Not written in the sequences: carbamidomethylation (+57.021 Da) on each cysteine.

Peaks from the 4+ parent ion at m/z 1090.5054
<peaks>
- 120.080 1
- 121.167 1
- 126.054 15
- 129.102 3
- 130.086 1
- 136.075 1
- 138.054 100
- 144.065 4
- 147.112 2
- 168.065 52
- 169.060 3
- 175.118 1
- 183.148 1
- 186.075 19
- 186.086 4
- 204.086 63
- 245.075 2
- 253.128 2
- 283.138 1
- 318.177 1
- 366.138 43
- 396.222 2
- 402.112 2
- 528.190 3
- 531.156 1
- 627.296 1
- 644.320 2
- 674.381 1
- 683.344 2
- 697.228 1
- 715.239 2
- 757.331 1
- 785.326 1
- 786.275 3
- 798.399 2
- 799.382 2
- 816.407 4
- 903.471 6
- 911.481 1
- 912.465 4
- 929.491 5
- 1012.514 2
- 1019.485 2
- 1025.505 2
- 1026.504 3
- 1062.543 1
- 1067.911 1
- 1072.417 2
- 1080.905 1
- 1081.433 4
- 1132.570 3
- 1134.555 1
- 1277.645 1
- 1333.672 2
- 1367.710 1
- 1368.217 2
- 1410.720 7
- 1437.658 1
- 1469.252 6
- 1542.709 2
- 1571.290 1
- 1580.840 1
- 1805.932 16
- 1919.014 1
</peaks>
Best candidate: ISDTN(HexNAc4Hex5)ITAIPQGLPTSLTEVHLDGNK selected as M+2
Conf.: high
Calculated mass: 4356.0001 Da | Matched intensity: 84%
Fragment annotation:
y1 147.11
y3 318.18
y6 683.34
y13 1410.72
y17 1805.93
y17++ 903.47
y18 1919.01
b6 644.32
b8 816.41
b9 929.49
y1-H2O 129.10
y1-NH3 130.09
b6-NH3 627.30
b8-H2O 798.40
b8-NH3 799.38
b9-H2O 911.48
b9-NH3 912.47
ox HexNAc fragment 138.05
ox HexNAc fragment 144.07
ox HexNAc-2H2O 168.07
ox HexNAc-H2O 186.08
ox HexNAc 204.09
ox HexHexNAc 366.14
ox Hex2HexNAc 528.19
Y0++ 1367.71
Y1++ 1469.25
int(QG) 186.09
int(PQG) 283.14
int(IPQG) 396.22
Y0++ M+1 1368.22

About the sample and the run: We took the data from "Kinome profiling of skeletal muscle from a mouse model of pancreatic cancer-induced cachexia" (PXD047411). The specimen is from Mus musculus. Conditions of this sample: strain: C57BL/6J; material: quadriceps muscle; extract: multiplexed kinase inhibitor bead enrichment. Digestion enzyme: trypsin. Note that the data were acquired on Q Exactive HF with HCD fragmentation.